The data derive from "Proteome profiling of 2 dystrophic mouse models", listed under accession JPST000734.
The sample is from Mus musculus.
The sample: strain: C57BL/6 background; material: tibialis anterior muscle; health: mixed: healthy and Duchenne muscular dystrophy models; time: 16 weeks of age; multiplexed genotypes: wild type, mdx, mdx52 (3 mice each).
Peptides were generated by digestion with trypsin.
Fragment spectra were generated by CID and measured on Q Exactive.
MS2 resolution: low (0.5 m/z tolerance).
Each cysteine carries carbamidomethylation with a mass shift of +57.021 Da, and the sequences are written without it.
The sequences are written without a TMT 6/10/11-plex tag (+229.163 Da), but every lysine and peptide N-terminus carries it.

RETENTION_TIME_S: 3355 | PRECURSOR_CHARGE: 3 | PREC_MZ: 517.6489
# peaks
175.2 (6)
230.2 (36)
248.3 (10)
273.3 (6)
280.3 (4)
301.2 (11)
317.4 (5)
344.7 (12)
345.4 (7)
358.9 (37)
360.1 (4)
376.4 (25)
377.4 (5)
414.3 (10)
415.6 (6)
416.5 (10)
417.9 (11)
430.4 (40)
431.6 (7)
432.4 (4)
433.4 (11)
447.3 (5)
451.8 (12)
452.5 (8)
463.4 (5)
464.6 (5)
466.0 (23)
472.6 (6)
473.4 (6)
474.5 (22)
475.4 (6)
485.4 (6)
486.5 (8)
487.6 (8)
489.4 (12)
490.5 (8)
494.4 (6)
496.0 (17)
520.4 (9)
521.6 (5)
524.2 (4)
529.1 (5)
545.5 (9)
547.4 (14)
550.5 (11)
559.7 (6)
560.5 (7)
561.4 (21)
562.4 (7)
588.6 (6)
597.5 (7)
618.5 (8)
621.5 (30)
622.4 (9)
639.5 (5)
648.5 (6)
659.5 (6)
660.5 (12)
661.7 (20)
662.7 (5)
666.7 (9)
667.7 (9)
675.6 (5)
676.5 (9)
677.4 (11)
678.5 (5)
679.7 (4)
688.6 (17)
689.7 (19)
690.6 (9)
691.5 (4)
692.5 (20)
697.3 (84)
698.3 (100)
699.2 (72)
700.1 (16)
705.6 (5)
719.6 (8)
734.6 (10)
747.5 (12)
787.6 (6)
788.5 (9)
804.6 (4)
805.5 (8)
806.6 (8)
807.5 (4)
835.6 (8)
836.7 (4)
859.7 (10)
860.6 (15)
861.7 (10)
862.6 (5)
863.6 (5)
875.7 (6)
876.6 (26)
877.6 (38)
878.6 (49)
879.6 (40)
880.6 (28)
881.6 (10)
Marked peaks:
358.9	b2(2+)
376.4	y1
377.4	y1 13C
430.4	b3(2+)
433.4	y2
466.0	b4(2+)
520.4	y3
621.5	y4
622.4	y4 13C
688.6	a2
692.5	y5
835.6	y6
836.7	y6 13C
859.7	b3
Best candidate: KEE[+14.0157]ATSGK
Match confidence: very likely
Modifications: methylation on E3
Formula: C59[13C]12H122N13[15N]3O21
Monoisotopic mass: 1549.9284 Da
Cleavages seen: 6 of 7
Measured neutral mass: 1549.925 Da
Order not shown by the fragments: K1-E2